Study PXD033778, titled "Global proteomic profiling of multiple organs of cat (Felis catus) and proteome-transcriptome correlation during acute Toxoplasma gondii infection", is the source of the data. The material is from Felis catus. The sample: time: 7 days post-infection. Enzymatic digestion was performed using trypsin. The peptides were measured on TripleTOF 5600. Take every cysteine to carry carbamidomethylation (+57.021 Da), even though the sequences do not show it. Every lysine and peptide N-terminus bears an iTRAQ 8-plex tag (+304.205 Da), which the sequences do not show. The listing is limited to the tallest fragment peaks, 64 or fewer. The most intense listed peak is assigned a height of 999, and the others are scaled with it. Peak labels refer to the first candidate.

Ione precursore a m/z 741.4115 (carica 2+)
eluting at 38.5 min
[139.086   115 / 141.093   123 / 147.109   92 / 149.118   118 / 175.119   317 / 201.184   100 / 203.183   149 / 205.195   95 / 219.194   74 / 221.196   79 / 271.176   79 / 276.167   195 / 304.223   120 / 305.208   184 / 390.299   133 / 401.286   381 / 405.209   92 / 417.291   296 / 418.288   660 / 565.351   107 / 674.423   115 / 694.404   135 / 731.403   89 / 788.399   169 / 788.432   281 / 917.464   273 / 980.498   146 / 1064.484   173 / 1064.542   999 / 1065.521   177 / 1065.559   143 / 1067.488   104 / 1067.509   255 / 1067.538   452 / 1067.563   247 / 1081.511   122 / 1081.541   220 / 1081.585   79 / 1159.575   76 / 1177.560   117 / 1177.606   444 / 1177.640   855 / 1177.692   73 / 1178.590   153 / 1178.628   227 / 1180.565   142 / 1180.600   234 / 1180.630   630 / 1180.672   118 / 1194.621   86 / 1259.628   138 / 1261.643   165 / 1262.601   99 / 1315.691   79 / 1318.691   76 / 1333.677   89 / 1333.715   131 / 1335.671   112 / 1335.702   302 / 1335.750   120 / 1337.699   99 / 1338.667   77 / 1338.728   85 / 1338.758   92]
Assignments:
y1 +R	175.12
y3 +IL	401.29
y6 +TND	731.40
y7 +G	788.43
y8 +E	917.46
y9 +F	1064.54
b3 +IFE	694.40
b7	1081.54
b8 +I	1194.62
y2-NH3	271.18
b8-NH3	1177.61
a1	390.30
First choice: IFEGTNDILR [99%]
Modifications: only the fixed ones | Calculated mass: 1480.8192 Da | Precursor mass error: -7.3 ppm | Backbone bonds with an ion: 7 of 9 | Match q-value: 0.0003 | Source protein: Very long-chain specific acyl-CoA dehydrogenase, mitochondrial (ACADVL, A0ABI7XNW4) | Residues: 488-497